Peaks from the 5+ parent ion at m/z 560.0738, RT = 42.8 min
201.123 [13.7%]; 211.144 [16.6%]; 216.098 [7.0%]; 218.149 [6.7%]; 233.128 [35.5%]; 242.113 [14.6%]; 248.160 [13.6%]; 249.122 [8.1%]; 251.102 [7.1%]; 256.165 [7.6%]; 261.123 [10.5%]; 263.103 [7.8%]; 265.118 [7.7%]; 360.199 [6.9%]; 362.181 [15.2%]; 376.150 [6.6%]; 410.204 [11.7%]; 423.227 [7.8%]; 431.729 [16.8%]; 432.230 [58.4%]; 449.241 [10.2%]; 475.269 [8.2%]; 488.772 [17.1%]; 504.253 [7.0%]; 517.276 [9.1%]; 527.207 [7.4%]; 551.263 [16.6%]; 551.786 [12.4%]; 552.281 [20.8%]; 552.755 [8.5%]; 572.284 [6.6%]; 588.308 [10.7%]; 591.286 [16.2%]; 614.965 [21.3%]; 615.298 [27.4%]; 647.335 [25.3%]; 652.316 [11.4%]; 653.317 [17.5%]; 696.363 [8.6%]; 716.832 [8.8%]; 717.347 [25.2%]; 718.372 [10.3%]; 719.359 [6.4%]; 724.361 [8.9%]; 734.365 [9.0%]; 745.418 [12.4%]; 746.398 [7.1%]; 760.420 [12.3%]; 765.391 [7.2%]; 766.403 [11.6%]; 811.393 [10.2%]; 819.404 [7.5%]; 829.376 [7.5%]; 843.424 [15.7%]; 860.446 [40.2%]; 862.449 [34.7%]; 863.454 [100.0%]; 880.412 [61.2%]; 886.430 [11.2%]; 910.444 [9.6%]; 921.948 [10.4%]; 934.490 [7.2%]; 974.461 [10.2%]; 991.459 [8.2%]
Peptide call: FDYTVTNLAGGPKPHSHYDTEYRK (confidence 90%)
Modifications: none; Molecular formula: C126H182N34O39; Error: +0.8 ppm; Share of listed intensity explained: 17%; Bond coverage: 11 of 23; Protein match: Lysophosphatidic acid phosphatase type 6 (Acp6, Q8BP40)
Fragment matches: 696.363 (y5) | 811.393 (y6 +D) | 974.461 (y7 +Y) | 716.832 (y11^2+) | 572.284 (y14^3+ +GPK) | 886.430 (y15^2+ +G) | 591.286 (y15^3+) | 921.948 (y16^2+ +A) | 614.965 (y16^3+) | 724.361 (y19^3+ +TNL) | 263.103 (b2 +FD) | 527.207 (b4 +YT) | 843.424 (b16^2+) | 615.298 (y16^3+ iso1)
Probably co-isolated: AALPLTTSDTK/2 at m/z 559.31, with 248.160 (y2) | 256.165 (b3) | 551.263 (y5) | 652.316 (y6) | 862.449 (y8)

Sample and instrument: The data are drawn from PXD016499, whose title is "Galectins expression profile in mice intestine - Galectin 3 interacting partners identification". In terms of species, the sample is from Mus musculus. Sample conditions: strain: C57BL/6; material: jejunum enterocytes. Digest: trypsin. Fragmentation = HCD.